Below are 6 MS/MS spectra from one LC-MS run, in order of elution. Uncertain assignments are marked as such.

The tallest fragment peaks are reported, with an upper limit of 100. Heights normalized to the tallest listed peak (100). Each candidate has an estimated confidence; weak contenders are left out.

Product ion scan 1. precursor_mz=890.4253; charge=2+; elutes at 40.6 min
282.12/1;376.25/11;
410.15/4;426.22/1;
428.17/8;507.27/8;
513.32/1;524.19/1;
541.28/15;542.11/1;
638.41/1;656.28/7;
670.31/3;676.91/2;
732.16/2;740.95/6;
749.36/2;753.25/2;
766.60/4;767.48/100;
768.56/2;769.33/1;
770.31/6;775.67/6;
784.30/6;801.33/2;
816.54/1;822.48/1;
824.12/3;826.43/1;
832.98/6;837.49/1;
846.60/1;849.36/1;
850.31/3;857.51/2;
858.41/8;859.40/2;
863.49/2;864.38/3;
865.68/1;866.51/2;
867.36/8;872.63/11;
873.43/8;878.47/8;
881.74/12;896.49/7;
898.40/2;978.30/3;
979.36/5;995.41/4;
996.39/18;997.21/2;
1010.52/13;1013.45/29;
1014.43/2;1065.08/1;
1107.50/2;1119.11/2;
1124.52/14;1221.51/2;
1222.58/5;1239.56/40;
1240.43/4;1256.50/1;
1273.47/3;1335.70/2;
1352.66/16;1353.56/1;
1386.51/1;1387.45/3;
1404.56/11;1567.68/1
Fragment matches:
m/z 376.25: y1 +K[TMT6plex]
m/z 507.27: y2 +M
m/z 670.31: y3 +Y
m/z 767.48: y4 +P
m/z 896.49: y5 +E
m/z 1010.52: y6 +N
m/z 1124.52: y7 +N
m/z 1239.56: y8 +D
m/z 1352.66: y9 +I
m/z 740.95: y10++ +Q
m/z 784.30: y11++ +S
m/z 832.98: y12++ +P
m/z 428.17: b4
m/z 541.28: b5 +I
m/z 656.28: b6 +D
m/z 770.31: b7 +N
m/z 1013.45: b9 +NE
m/z 1273.47: b11 +PY
m/z 1404.56: b12 +M
m/z 878.47: y5-H2O
m/z 1222.58: y8-NH3
m/z 1335.70: y9-NH3
m/z 410.15: b4-H2O
m/z 753.25: b7-NH3
m/z 867.36: b8-NH3
m/z 995.41: b9-H2O
m/z 996.39: b9-NH3
m/z 1387.45: b12-NH3
m/z 881.74: parent-H2O++
m/z 542.11: b5 isotope
m/z 768.56: y4 isotope
m/z 997.21: b9-NH3 isotope
m/z 1014.43: b9 isotope
m/z 1240.43: y8 isotope
m/z 1353.56: y9 isotope
Proposed peptide: DPSQIDNNEPYMK[TMT6plex] - confident
Theoretical neutral mass: 1778.8348 Da
Precursor error: +0.7 ppm
From protein: Eukaryotic translation initiation factor 3 subunit I (EIF3I, Q13347)
Protein's organism: Homo sapiens

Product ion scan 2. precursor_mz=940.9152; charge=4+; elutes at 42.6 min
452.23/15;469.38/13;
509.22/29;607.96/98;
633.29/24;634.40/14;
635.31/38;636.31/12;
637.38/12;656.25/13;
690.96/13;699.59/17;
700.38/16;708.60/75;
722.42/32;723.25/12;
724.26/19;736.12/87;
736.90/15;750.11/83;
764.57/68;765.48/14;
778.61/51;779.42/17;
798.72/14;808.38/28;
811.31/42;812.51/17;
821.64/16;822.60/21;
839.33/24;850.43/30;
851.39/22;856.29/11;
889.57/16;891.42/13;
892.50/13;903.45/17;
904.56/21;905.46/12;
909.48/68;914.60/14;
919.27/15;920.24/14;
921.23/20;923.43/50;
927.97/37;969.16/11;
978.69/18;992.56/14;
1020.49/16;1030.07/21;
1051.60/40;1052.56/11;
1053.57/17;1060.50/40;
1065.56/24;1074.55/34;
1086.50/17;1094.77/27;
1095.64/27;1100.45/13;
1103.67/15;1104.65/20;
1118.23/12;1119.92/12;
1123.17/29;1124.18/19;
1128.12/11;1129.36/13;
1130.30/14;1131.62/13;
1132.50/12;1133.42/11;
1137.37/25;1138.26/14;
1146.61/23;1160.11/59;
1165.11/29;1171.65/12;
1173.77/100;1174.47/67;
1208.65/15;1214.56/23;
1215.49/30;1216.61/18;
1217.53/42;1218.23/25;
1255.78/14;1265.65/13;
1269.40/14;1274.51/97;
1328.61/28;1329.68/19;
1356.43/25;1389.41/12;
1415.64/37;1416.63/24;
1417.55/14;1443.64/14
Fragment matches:
m/z 452.23: y4
m/z 509.22: y5 +G
m/z 637.38: y6 +Q
m/z 724.26: y7 +S
m/z 839.33: y8 +S[Formyl]
m/z 1217.53: y11 +SYQ
m/z 750.11: y14++ +PPS
m/z 778.61: y15++ +G
m/z 903.45: y17++ +YS
m/z 1173.77: y23++
m/z 1274.51: y25++ +NS
m/z 635.31: b4
m/z 722.42: b5 +S
m/z 850.43: b6 +Q
m/z 1051.60: b8 +SN
m/z 1214.56: b9 +Y
m/z 1328.61: b10 +N
m/z 1415.64: b11 +S
m/z 978.69: b17++
m/z 1103.67: b19++ +YS
m/z 636.31: b4 isotope
m/z 723.25: b5 isotope
m/z 1052.56: b8 isotope
m/z 1329.68: b10 isotope
m/z 1416.63: b11 isotope
Proposed peptide: [TMT6plex]-QGGYSQSNYNSPGSGQNYSGPPSSYQS[Formyl]SQGGYGR - doubtful; else [TMT6plex]-QGGYSQSNYNSPGSGQNYSGPPSS[Formyl]YQSSQGGYGR - doubtful; else [TMT6plex]-QGGYSQSNYNSPGSGQNYSGPPS[Formyl]SYQSSQGGYGR - doubtful; else [TMT6plex]-QGGYSQSNYNSPGSGQNYS[Formyl]GPPSSYQSSQGGYGR - doubtful
Same sequence; the site is what is uncertain.

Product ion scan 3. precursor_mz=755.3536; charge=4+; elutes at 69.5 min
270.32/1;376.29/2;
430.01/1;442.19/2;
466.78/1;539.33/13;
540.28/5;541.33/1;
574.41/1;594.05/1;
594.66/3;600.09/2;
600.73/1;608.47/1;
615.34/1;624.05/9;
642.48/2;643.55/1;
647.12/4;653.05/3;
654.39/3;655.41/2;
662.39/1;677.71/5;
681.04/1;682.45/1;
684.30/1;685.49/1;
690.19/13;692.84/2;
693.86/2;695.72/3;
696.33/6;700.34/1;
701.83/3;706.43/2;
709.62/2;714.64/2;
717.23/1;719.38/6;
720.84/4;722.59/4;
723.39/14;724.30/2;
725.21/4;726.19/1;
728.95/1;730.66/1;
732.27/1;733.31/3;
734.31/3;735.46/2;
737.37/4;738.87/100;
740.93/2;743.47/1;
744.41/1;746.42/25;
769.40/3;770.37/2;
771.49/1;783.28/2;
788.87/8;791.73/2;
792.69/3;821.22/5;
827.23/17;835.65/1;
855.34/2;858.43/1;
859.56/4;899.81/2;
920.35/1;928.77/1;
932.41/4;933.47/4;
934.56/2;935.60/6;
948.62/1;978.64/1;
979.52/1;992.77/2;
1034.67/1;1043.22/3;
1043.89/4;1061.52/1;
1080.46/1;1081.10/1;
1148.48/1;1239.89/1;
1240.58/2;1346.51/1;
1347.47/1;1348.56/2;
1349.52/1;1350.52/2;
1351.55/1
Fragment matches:
m/z 539.33: y5
m/z 654.39: y6 +D
m/z 769.40: y7 +D
m/z 932.41: y8 +Y
m/z 624.05: b16+++
m/z 1043.22: b18++ +SE
m/z 746.42: b6-NH3
m/z 540.28: y5 isotope
Proposed peptide: [TMT6plex]-AHGGPNFMM[Oxidation]HSGISQASEYDDPPGLR picked at isotope +2 - tentative; else [TMT6plex]-AHGGPNFM[Oxidation]MHSGISQASEYDDPPGLR picked at isotope +2 - tentative
Same sequence; the site is what is uncertain.
From protein: CCR4-NOT transcription complex subunit 1 (CNOT1, A5YKK6)
Protein's organism: Homo sapiens

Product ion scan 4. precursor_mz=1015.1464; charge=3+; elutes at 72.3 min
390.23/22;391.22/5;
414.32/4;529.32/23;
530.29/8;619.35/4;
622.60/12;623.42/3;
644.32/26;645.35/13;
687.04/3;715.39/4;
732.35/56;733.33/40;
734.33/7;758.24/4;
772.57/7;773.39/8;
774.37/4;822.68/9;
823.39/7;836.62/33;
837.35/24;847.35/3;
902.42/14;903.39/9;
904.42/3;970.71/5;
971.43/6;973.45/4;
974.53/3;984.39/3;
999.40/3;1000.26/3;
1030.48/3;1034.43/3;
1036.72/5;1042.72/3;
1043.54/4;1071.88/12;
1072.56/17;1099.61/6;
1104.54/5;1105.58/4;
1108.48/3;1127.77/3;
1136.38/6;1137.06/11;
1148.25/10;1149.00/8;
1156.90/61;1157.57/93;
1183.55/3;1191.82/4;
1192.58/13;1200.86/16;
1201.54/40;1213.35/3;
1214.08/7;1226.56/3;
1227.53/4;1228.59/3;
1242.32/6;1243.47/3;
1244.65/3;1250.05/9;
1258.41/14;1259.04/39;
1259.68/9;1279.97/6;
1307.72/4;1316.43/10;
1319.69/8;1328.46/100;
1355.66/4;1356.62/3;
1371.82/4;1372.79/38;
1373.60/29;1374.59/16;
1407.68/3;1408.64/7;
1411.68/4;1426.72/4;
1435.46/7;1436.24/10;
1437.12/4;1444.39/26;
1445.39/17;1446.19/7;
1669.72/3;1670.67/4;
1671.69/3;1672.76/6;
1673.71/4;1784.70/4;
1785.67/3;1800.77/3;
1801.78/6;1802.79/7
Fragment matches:
m/z 390.23: y4
m/z 619.35: y7 +GGD
m/z 732.35: y8 +L
m/z 847.35: y9 +D
m/z 1104.54: y12 +GSL
m/z 687.04: y15++ +PGN
m/z 1800.77: y19
m/z 1071.88: y23++
m/z 1200.86: y25++ +EE
m/z 1258.41: y26++ +D
m/z 414.32: b2 +[TMT6plex]-AL
m/z 529.32: b3 +D
m/z 644.32: b4 +D
m/z 773.39: b5 +E
m/z 902.42: b6 +E
m/z 973.45: b7 +A
m/z 622.60: b10++ +GGR
m/z 1411.68: b12 +PA
m/z 836.62: b14++ +ME
m/z 1042.72: b19++
m/z 1156.90: b21++ +LD
m/z 1201.54: y13-NH3
m/z 1355.66: y15-NH3
m/z 1226.56: b10-NH3
m/z 391.22: y4 isotope
m/z 530.29: b3 isotope
m/z 645.35: b4 isotope
m/z 774.37: b5 isotope
m/z 903.39: b6 isotope
m/z 974.53: b7 isotope
m/z 1105.58: y12 isotope
m/z 1356.62: y15-NH3 isotope
Proposed peptide: [TMT6plex]-ALDDEEAGGRPAMEPGNGSLDLGGDSAGR - confident
Theoretical neutral mass: 3042.4152 Da
Precursor error: +0.7 ppm
From protein: Heterogeneous nuclear ribonucleoprotein U (HNRNPU, Q00839)
Protein's organism: Homo sapiens
Specificity: one end was not made by the enzyme

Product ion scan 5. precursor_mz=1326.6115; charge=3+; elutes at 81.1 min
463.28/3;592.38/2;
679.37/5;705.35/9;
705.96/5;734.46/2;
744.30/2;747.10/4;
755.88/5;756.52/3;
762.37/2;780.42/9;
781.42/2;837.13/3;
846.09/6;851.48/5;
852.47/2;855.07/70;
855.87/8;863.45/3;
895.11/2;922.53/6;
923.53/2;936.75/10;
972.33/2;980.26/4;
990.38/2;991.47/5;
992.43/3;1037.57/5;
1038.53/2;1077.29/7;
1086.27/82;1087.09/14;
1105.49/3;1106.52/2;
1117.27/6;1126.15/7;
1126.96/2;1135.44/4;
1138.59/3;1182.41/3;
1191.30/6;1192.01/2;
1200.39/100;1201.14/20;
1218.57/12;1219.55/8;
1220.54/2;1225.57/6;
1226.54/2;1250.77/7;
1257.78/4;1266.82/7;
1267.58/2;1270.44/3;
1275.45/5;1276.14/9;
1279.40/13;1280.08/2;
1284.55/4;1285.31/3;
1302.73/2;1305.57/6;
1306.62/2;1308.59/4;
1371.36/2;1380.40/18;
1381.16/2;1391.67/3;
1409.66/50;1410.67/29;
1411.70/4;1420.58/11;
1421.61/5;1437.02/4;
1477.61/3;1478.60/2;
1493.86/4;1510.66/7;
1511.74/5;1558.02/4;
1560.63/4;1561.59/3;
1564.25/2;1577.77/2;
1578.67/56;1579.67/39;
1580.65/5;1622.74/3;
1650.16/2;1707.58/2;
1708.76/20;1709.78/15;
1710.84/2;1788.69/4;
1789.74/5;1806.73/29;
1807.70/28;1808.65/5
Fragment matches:
m/z 463.28: y2 +SK[TMT6plex]
m/z 592.38: y3 +E
m/z 679.37: y4 +S
m/z 780.42: y5 +T
m/z 851.48: y6 +A
m/z 922.53: y7 +A
m/z 1138.59: y9 +TD
m/z 1225.57: y10 +S
m/z 1409.66: y12 +PS
m/z 705.35: y12++
m/z 1510.66: y13 +T
m/z 755.88: y13++
m/z 1708.76: y15 +PT
m/z 855.07: y15++
m/z 936.75: y16++ +Y
m/z 1086.27: y19++ +PDS
m/z 1200.39: y21++ +PM
m/z 1250.77: y22++ +T
m/z 1279.40: y23++ +G
m/z 1380.40: y25++ +SD
m/z 734.46: b5
m/z 863.45: b6 +E
m/z 991.47: b7 +Q
m/z 1105.49: b8 +N
m/z 1218.57: b9 +L
m/z 1305.57: b10 +S
m/z 1420.58: b11 +D
m/z 1477.61: b12 +G
m/z 1578.67: b13 +T
m/z 1806.73: b15 +PM
m/z 1284.55: b22++
m/z 1391.67: y12-H2O
m/z 1560.63: b13-H2O
m/z 781.42: y5 isotope
m/z 852.47: y6 isotope
m/z 923.53: y7 isotope
m/z 992.43: b7 isotope
m/z 1106.52: b8 isotope
m/z 1219.55: b9 isotope
m/z 1226.54: y10 isotope
m/z 1306.62: b10 isotope
m/z 1410.67: y12 isotope
m/z 1421.61: b11 isotope
m/z 1478.60: b12 isotope
m/z 1511.74: y13 isotope
m/z 1561.59: b13-H2O isotope
m/z 1579.67: b13 isotope
m/z 1709.78: y15 isotope
m/z 1807.70: b15 isotope
Proposed peptide: [TMT6plex]-SNDSTEQNLSDGTPMPDSYPTTPSSTDAATSESK[TMT6plex] picked at isotope +1 - fairly confident; else [TMT6plex]-SNDSTEQN[Deamidated]LSDGTPMPDSYPTTPSSTDAATSESK[TMT6plex] - doubtful
The 1 Da shift has two readings: isotope or deamidation.
Theoretical neutral mass: 3975.8057 Da
From protein: E3 ubiquitin-protein ligase HUWE1 (HUWE1, Q7Z6Z7)
Protein's organism: Homo sapiens

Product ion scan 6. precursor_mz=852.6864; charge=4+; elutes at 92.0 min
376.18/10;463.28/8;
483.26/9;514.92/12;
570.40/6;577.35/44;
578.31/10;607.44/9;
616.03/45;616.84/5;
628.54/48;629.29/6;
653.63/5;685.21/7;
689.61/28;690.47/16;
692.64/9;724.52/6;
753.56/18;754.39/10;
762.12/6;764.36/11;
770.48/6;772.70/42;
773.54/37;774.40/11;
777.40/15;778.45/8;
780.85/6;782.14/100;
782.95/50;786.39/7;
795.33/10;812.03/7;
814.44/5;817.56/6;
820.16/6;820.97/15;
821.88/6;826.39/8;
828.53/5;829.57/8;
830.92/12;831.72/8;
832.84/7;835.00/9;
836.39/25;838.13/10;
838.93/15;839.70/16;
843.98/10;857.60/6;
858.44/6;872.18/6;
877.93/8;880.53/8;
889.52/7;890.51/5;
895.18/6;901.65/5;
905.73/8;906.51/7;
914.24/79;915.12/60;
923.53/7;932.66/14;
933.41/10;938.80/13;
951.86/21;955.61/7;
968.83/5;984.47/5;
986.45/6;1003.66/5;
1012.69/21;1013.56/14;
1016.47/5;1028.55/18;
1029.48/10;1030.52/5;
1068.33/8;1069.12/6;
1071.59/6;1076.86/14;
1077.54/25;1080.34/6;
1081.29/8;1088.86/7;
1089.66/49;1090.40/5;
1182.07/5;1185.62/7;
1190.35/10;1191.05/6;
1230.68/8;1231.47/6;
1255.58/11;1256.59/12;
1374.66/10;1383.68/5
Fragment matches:
m/z 376.18: y1 +K[TMT6plex]
m/z 463.28: y2 +S
m/z 577.35: y3 +N
m/z 690.47: y4 +I
m/z 777.40: y5 +S
m/z 1230.68: y9
m/z 616.03: y9++
m/z 689.61: y10++ +M[Oxidation]
m/z 753.56: y11++ +Q
m/z 782.14: y12++ +G
m/z 932.66: y15++ +STI
m/z 1012.69: y16++ +C[Carbamidomethyl]
m/z 1076.86: y17++ +Q
m/z 1190.35: y19++ +NI
m/z 483.26: b3 +[TMT6plex]-GPV
m/z 1028.55: b10
m/z 514.92: b10++
m/z 1255.58: b12 +NI
m/z 628.54: b12++
m/z 1383.68: b13 +Q
m/z 772.70: b14++ +C[Carbamidomethyl]
m/z 914.24: b17-H2O++
m/z 1185.62: b22-H2O++
m/z 578.31: y3 isotope
m/z 778.45: y5 isotope
m/z 1029.48: b10 isotope
Proposed peptide: [TMT6plex]-GPVGSGSSGINIQC[Carbamidomethyl]STIGQM[Oxidation]PNNQSINSK[TMT6plex] picked at isotope +1 - leaning; else [TMT6plex]-GPVGSGSSGIN[Deamidated]IQC[Carbamidomethyl]STIGQM[Oxidation]PNNQSINSK[TMT6plex] - doubtful
The 1 Da shift has two readings: isotope or deamidation.
From protein: Trinucleotide repeat-containing gene 6A protein (TNRC6A, Q8NDV7)
Protein's organism: Homo sapiens

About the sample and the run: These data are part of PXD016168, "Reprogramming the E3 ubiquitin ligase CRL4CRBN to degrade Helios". organism=Homo sapiens. Conditions of this sample: run type: fraction series; strain: Jurkat; material: cells; health: T-cell acute lymphoblastic leukemia cell line; time: 4 hours; tmt channels: vehicle (DMSO) x3, ALV1 1 µM, ALV2 1 µM; fraction: 2. Digestion of the proteins employed trypsin. Recorded with CID fragmentation (instrument: Orbitrap Fusion Lumos). Expect fragment mass errors of up to 0.5 m/z.